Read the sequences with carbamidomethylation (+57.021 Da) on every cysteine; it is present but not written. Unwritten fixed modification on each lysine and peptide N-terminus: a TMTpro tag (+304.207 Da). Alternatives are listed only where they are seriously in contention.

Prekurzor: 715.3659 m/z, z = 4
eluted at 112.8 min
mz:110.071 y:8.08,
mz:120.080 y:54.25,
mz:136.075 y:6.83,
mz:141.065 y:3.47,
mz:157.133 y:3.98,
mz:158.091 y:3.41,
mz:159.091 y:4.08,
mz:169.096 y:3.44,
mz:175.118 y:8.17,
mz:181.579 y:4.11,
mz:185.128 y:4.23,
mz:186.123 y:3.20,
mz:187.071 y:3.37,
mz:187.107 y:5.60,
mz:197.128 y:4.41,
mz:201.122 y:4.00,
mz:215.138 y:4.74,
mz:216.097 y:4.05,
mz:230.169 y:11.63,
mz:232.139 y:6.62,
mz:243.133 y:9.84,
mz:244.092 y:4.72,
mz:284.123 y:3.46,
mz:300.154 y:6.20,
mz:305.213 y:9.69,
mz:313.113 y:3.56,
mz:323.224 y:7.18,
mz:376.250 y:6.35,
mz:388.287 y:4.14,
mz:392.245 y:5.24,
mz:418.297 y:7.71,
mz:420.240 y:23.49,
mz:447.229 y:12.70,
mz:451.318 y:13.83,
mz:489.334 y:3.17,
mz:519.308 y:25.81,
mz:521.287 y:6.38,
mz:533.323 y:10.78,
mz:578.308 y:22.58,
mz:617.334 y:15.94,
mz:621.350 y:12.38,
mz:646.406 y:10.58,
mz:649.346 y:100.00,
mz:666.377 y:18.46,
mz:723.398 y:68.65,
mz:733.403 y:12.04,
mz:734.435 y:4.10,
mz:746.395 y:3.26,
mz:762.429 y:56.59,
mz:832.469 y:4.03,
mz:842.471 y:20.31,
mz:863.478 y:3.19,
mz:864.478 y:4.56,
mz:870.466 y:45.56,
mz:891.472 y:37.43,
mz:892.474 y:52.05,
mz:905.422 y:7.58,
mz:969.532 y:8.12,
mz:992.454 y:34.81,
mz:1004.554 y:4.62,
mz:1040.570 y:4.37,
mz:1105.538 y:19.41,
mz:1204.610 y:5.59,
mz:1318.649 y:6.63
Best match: DVFGFVAGSDQLNVISCQGLSQGR
Confidence in the match: 99%
Close rivals: n/a
Modified residues: only the fixed ones | Formula: C117[13C]7H197N33[15N]2O40S | Intensity explained: 46% | Bond coverage: 16 of 23 | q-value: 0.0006 | From protein: Collagen alpha-1(VI) chain (Col6a1, Q04857) | Protein's organism: Mus musculus | Stretches of unproven order: G8-L12, C17-Q18, G19-L20, S21-Q22
Labelled peaks: b_4 at 723.398; immonium F at 120.080; b_5 at 870.466; y_9 at 992.454; b_2 at 519.308; b_1 at 420.240; a_5 at 842.471; y_10 at 1105.538; b_3 at 666.377; y_6 at 617.334; y_4 at 447.229; intact tag at 305.213; y_1 at 175.118; b_6 at 969.532; y_8 at 905.422; y_12 at 1318.649; y_2 at 232.139; y_11 at 1204.610; a_1 at 392.245; int(DQ) at 244.092; b_7 at 1040.570; int(SQ) at 216.097; int(IS) at 201.122; y_1-NH3 at 158.091

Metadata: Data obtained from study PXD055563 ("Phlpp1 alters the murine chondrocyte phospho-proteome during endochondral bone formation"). This sample is of Mus musculus origin. The digestion used trypsin. The mass spectrometer used for acquisition was Orbitrap Fusion Lumos.